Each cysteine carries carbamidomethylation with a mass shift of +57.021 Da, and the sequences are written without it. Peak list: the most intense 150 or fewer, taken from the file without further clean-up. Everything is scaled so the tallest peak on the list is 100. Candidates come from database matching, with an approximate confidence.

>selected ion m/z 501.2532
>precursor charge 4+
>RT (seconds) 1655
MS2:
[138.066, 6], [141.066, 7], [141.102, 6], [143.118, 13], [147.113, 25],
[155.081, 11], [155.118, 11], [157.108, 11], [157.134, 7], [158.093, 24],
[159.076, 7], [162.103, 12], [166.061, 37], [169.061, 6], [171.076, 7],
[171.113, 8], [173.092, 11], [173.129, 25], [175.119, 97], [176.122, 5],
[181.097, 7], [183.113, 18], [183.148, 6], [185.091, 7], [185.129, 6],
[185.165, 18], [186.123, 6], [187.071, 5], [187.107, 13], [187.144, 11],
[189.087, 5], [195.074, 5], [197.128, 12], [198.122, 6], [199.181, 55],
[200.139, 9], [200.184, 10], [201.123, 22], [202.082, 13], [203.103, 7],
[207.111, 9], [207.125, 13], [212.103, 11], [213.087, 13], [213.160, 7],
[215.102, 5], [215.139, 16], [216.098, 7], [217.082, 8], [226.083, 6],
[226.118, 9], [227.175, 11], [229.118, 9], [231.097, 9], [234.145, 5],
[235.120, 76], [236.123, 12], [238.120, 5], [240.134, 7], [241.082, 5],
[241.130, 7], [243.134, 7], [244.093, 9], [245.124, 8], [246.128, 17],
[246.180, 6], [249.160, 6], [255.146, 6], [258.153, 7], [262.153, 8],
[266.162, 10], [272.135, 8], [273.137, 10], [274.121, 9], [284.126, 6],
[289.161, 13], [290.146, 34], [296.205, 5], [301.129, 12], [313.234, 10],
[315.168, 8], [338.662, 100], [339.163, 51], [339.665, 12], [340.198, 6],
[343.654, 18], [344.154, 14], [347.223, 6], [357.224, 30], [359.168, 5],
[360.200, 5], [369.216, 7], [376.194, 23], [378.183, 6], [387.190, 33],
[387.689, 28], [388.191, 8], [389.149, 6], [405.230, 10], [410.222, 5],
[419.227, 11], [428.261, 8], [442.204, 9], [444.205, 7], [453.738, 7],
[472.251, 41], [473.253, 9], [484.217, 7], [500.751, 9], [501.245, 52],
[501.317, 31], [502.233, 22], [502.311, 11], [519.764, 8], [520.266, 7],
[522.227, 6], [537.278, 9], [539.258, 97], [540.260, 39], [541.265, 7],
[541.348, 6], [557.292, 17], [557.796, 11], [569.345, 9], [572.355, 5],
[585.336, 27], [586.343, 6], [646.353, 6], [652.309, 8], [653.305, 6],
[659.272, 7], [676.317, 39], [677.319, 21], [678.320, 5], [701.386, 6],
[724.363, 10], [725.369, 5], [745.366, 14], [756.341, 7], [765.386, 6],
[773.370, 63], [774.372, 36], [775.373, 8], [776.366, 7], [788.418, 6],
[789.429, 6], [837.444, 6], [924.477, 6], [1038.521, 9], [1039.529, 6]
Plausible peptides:
  CVEINKGALMLPHYNSR (probable, 90%)
Error: -4.4 ppm | Intensity explained: 35% | Bond coverage: 7 of 16
Annotated peaks:
y5(2+)	338.66
y4	539.26
y1	175.12
y6	773.37
y5(2+)+i	339.16
y4+i	540.26
y5	676.32
y6+i	774.37
y6(2+)	387.19
y6(2+)+i	387.69
y1-NH3	158.09
y3	376.19
y5+i	677.32
y5(2+)+2i	339.67
y1-H2O	157.11
y6+2i	775.37
y2	262.15
y6(2+)+2i	388.19
y2-NH3	245.12
y4+2i	541.27
y6-NH3	756.34
y6-H2O(2+)	378.18
y4-NH3	522.23
b3	389.15
y5+2i	678.32
y1+i	176.12
y3-NH3	359.17

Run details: The sample was digested using trypsin. Fragmentation by HCD.